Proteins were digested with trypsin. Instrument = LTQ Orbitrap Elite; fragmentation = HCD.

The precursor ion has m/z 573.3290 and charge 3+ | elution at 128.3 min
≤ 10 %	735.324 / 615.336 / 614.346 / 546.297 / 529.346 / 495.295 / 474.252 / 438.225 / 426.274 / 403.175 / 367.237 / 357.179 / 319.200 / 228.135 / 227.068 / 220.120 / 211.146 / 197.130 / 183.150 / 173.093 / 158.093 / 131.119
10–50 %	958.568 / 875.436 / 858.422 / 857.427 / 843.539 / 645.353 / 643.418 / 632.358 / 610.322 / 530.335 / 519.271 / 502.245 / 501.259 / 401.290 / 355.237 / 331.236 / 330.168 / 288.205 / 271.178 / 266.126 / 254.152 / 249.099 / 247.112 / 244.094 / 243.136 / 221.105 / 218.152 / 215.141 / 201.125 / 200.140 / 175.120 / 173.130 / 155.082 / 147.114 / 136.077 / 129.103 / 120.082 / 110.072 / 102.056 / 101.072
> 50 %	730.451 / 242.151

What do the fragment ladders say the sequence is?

With a charge of 3+, the precursor at m/z 573.3290 amounts to 1716.965 Da as a neutral molecule.

Start at 19.018 (water plus a proton) and follow the y series from the C-terminus:
y1 175.120: +156.102 = R
y2 288.205: +113.085 = L/I
y3 401.290: +113.085 = L/I
y4 530.335: +129.045 = E
y5 643.418: +113.083 = L/I
y6 730.451: +87.033 = S
y7 843.539: +113.088 = L/I
y8 958.568: +115.029 = D
MH+ minus the last y ion: 759.40 = an unresolved gap

The b ladder begins at 1.007 (a proton) and is read from the N-terminus:
b2 266.126: +265.119 = a gap that may be H + Q (this step gives no order)
b? 519.271: +253.145 = a gap that may be P + R (this step gives no order)
b? 632.358: +113.087 = L/I
b? 875.436: +243.078 = a gap that may be D + Q, or E + N (this step gives no order)

The complement of y 958.568 lies 128.05 from b 632.358: Q

From these steps alone: (265.119 Da)(253.145 Da)LQDLSLELLR. L = Leu or Ile.

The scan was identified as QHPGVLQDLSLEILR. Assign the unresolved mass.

Gap 265.119 -> QH (265.117)
Gap 253.145 -> PGV (253.143)
Whole peptide: calculated 1716.952 Da, measured 1716.965.

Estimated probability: 0.99
Peak labels: {"101.072": "a1", "102.056": "E immonium", "110.072": "H immonium", "155.082": "int. PG", "158.093": "y1-NH3", "173.130": "int. LS-CO", "175.120": "y1", "201.125": "int. LS", "215.141": "int. LE-CO", "242.151": "int. LQ", "243.136": "int. LE", "244.094": "int. QD", "249.099": "b2-NH3", "254.152": "int. PGV", "266.126": "b2", "271.178": "y2-NH3", "288.205": "y2", "330.168": "int. SLE", "357.179": "int. LQD", "367.237": "int. PGVL", "401.290": "y3", "403.175": "b4-NH3", "438.225": "b8^2", "495.295": "int. PGVLQ", "501.259": "b5-H2O", "502.245": "b5-NH3", "519.271": "b5", "530.335": "y4", "610.322": "int. PGVLQD", "614.346": "b6-H2O", "615.336": "b6-NH3", "632.358": "b6", "643.418": "y5", "730.451": "y6", "843.539": "y7", "857.427": "b8-H2O", "858.422": "b8-NH3", "875.436": "b8", "958.568": "y8"}